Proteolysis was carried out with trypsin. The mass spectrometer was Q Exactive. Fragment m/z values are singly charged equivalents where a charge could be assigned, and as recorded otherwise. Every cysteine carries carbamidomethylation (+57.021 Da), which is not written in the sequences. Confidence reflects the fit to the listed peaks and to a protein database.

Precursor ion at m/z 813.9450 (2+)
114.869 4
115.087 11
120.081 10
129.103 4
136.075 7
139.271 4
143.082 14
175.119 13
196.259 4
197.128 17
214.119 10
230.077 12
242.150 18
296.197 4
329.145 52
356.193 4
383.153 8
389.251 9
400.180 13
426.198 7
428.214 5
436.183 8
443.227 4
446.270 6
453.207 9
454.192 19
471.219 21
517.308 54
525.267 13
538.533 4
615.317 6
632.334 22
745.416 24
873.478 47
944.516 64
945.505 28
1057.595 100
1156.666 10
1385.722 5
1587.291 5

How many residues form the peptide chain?
Length: 16 residues.

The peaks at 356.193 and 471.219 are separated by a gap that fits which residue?
A gap of 115.026 fits aspartate (D), residue mass 115.027.

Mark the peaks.
  175.12 y1
  389.25 y3
  446.27 y4
  517.31 y5
  632.33 y6
  745.42 y7
  873.48 y8
  944.52 y9
  1057.60 y10
  1156.67 y11
  1385.72 y13
  143.08 b2
  242.15 b3
  356.19 b4
  471.22 b5
  615.32 y6-NH3
  453.21 b5-H2O
  454.19 b5-NH3
  115.09 a2
  443.23 a5
  214.12 int VN
  230.08 int ND
  329.15 int VND
  400.18 int AVND
  428.21 int VNDV

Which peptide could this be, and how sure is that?
AAVNDVLAQLDAGTLR
Confidence: secure

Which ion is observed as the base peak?
Ion y10 is the peak at m/z 1057.595: the last 10 residues (LAQLDAGTLR), charge 1+.

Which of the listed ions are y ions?
y1, y3, y4, y5, y6, y7, y8, y9, y10, y11 and y13.

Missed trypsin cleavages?
No missed cleavages.

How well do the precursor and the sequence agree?
Theoretical m/z = 813.9441, thus error = +1.1 ppm.